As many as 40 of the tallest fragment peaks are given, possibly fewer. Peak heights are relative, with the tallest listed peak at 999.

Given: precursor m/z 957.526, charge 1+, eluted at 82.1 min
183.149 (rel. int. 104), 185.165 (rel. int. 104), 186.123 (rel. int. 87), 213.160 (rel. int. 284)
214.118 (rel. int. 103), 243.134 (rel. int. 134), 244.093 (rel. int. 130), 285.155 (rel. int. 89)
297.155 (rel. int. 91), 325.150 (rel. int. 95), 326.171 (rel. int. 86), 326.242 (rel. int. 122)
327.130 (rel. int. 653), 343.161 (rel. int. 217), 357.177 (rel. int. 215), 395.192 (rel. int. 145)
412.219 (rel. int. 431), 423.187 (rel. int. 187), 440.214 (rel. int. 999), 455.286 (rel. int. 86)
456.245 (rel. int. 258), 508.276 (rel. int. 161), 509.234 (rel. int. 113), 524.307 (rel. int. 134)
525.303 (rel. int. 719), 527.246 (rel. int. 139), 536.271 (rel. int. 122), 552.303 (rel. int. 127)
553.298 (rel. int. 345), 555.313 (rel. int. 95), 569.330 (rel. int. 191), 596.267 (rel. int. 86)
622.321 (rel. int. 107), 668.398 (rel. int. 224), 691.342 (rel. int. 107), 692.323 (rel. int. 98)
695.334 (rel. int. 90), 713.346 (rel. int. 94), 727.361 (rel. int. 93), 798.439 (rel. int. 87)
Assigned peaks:
326.171  b3 +LPD
440.214  b4 +N
553.298  b5 +I
727.361  b7 +SS
213.160  y2-H2O
423.187  b4-NH3
536.271  b5-NH3
622.321  b6-H2O
183.149  a2
412.219  a4
525.303  a5
327.130  int. PDN
343.161  int. DNI
527.246  int. PDNIS
Proposed sequence: LPDNISSVL
Confidence: strong
Other contenders: none
Mods: none
Chemical formula: C42H72N10O15
Explained intensity: 58%
Bonds covered: 4 of 8

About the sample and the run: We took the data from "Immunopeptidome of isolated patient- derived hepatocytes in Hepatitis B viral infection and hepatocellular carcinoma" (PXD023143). Sample from Homo sapiens. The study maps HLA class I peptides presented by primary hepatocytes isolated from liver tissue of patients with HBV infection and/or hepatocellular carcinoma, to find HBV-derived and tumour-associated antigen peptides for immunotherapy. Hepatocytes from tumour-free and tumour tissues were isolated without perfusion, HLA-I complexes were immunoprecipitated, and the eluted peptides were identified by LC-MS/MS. Recorded for this sample: extract: HLA-I bound peptides (immunoprecipitation). There was no protease digestion in this experiment. Fragmentation was carried out by HCD, with Orbitrap Fusion Lumos as the instrument.